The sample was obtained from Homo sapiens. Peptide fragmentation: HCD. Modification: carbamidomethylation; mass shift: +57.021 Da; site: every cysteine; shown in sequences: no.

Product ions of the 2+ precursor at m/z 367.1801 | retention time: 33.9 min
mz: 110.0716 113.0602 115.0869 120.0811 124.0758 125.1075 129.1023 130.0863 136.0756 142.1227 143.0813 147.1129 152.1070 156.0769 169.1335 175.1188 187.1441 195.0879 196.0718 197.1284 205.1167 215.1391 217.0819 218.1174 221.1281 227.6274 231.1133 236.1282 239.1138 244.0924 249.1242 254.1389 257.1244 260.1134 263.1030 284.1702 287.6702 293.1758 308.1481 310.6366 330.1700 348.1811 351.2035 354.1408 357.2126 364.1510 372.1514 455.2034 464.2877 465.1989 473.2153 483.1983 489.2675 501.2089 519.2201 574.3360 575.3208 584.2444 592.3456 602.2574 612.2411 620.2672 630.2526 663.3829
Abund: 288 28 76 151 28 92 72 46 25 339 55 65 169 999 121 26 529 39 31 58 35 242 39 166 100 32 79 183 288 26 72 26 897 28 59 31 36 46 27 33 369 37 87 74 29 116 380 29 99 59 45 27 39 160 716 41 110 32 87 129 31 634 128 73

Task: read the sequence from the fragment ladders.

Taking the precursor at m/z 367.1801 with its charge of 2+, we get a neutral mass of 732.346 Da.

y series, C-terminal residue first, counted from water plus a proton (19.018):
y1 156.0769: +137.0591 = H
y2 257.1244: +101.0475 = T
y3 372.1514: +115.0270 = D
y4 519.2201: +147.0687 = F
y5 620.2672: +101.0471 = T
Between the last y ion and the whole peptide (MH+): 113.09 = L/I

Matched peptide: LTFDTH. Calculated mass: 732.344 Da. The masses do not tell L from I, so that choice is not read from the ladders.

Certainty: very strong, 98%
Peak identities: 110.0716 (H immonium), 120.0811 (F immonium), 156.0769 (y1), 187.1441 (a2), 197.1284 (b2-H2O), 215.1391 (b2), 217.0819 (int(DT)), 221.1281 (int(TF-CO)), 231.1133 (int(TF-H2O)), 239.1138 (y2-H2O), 249.1242 (int(TF)), 257.1244 (y2), 260.1134 (y4 2+), 263.1030 (int(FD)), 310.6366 (y5 2+), 354.1408 (y3-H2O), 364.1510 (int(TFD)), 372.1514 (y3), 465.1989 (int(TFDT)), 501.2089 (y4-H2O), 519.2201 (y4), 602.2574 (y5-H2O), 620.2672 (y5)